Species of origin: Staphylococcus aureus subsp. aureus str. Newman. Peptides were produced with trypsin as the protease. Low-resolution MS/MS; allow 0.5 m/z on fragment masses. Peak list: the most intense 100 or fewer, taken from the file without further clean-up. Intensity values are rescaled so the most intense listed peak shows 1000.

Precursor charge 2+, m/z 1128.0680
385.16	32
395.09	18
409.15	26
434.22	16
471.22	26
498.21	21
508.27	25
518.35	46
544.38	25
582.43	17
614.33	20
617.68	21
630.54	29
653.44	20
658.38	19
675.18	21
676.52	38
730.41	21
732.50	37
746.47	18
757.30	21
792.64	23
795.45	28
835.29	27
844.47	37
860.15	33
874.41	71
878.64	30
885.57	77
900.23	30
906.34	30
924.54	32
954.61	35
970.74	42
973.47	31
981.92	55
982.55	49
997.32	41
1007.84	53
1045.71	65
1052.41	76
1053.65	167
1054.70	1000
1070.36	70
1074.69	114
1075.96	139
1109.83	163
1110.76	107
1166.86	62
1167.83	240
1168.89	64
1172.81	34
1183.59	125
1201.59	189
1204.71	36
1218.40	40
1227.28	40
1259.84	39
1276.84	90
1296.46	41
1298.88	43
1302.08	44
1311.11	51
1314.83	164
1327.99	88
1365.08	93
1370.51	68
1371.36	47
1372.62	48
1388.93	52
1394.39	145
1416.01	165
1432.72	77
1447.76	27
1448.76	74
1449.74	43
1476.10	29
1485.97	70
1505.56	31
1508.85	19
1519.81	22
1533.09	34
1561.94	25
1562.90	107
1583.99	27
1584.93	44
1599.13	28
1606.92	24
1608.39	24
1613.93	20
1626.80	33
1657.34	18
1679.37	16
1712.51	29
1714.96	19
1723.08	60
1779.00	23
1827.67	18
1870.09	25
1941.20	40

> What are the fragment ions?
518.35: y4, 730.41: y6, 844.47: y7, 1054.70: y9, 1167.83: y10, 1314.83: y11, 1416.01: y12, 1562.90: y13, 1723.08: y14, 1870.09: y15, 1941.20: y16, 1201.59: b10, 614.33: y5-NH3, 924.54: b8-NH3, 1183.59: b10-H2O, 1508.85: b13-NH3, 1606.92: b14-H2O, 1168.89: y10 13C

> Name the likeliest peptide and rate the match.
QADAFC[+57.0215]FTFIPLNVIDTFK[+8.0142]
Confidence: 0.99

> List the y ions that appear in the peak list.
y4, y6, y7, y9, y10, y11, y12, y13, y14, y15 and y16.